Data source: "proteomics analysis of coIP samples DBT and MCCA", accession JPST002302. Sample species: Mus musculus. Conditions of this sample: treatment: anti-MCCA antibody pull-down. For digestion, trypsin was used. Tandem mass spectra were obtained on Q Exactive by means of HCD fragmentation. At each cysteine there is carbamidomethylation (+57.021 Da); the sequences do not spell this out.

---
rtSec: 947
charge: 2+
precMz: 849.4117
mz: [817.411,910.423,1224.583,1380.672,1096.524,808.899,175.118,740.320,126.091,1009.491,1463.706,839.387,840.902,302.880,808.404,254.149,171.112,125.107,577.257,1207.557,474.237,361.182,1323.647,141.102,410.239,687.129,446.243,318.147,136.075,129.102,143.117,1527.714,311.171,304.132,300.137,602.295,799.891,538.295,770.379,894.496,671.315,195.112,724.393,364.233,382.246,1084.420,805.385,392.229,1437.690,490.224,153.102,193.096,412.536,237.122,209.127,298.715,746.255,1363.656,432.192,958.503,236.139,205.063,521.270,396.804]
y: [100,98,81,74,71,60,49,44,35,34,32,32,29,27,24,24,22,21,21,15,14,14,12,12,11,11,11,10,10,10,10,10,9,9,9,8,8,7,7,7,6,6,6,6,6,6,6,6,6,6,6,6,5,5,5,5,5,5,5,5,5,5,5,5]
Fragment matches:
817.41: parent-CH4SO²⁺
910.42: y8
1224.58: y11
1380.67: y13
1096.52: y10
175.12: y1
740.32: y6
1009.49: y9
1463.71: y14-CH4SO
839.39: y7
840.90: parent-NH3²⁺
254.15: b2-CH4SO
171.11: b1
577.26: y5
1207.56: y11-NH3
474.24: b4
361.18: y3
1323.65: y12
410.24: b4-CH4SO
446.24: a4
318.15: b2
136.08: immonium Y
143.12: a1
1527.71: y14
311.17: b3-CH4SO
304.13: int(M[Oxidation]GV)
300.14: b2-H2O
602.30: b5
538.30: b5-CH4SO
770.38: b7-H2O
894.50: b9-CH4SO
671.32: b6-H2O
724.39: b7-CH4SO
490.22: y4
1363.66: y13-NH3
432.19: int(M[Oxidation]GVQ)
958.50: b9
205.06: int(M[Oxidation]G)
ID: [Acetyl]-KM[Oxidation]GVQSVAVYSEADR (confidence 90%)
Modified residues: acetylation on the N-terminus and oxidation on M2; Protein: Methylcrotonoyl-CoA carboxylase subunit alpha, mitochondrial (Mccc1, Q99MR8); Position in protein: 66-80; Organism: Mus musculus